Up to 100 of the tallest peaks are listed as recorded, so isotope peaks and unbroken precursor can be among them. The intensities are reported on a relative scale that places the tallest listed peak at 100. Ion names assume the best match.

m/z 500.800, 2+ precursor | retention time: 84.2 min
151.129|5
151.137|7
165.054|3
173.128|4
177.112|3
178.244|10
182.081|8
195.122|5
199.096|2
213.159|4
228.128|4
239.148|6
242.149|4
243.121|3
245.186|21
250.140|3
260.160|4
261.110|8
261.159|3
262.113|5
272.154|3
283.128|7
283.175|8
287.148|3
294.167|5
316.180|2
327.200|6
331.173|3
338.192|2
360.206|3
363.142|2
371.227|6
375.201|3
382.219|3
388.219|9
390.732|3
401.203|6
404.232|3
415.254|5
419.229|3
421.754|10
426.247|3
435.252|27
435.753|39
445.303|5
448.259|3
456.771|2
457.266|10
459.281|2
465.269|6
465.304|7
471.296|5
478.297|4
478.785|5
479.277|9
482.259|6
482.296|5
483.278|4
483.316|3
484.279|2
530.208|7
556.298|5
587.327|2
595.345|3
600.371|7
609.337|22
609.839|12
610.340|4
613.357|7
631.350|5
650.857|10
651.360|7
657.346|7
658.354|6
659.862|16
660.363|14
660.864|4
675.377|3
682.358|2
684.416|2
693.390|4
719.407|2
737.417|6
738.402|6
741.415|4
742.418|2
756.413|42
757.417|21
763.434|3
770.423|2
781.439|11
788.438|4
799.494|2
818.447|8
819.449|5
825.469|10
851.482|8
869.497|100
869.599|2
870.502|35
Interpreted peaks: y2 245.186, y4 445.303, y7 788.438, b2 213.159, b5 556.298, b6 657.346, b7 756.413, b8 869.497, y7-H2O 770.423, b7-H2O 738.402, b8-H2O 851.482, b7 iso1 757.417, b8 iso1 870.502
Best candidate: VLIDDTVLL [99%]
Modifications: none; Theoretical neutral mass: 999.5852 Da; Matched intensity: 33%; Backbone bonds with an ion: 5 of 8; Organism: Homo sapiens; Observed mass: 999.585 Da; Order not shown by the fragments: V1-L2, I3-D5

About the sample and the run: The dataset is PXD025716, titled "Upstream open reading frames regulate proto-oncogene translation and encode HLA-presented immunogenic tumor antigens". The sample was obtained from Homo sapiens. The sample: material: CD34-enriched hematopoietic progenitor cells from mobilized blood; clinical group: benign (no hematological malignancy); extract: HLA class I peptides (W6/32 immunoaffinity); method: nano-LC-MS/MS, Orbitrap Fusion Lumos, CID, positive. There was no protease digestion in this experiment. Fragmentation used: CID.